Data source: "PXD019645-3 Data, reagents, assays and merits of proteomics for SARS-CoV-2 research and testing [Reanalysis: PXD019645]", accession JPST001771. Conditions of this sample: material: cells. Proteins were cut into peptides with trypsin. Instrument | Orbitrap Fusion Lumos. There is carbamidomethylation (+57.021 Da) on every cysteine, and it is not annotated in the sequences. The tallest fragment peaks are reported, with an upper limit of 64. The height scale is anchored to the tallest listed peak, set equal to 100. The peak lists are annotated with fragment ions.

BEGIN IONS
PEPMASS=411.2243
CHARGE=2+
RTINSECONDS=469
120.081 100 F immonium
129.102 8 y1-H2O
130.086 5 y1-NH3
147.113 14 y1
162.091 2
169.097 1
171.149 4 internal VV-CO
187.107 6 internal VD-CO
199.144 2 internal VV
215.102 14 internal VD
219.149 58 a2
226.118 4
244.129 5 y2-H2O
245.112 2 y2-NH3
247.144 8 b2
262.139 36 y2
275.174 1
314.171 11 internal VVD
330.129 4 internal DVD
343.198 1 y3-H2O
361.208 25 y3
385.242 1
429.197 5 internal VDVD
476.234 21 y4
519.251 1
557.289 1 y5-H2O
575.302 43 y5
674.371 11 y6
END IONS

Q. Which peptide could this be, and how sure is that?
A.
#1 FVVDVDK [99%]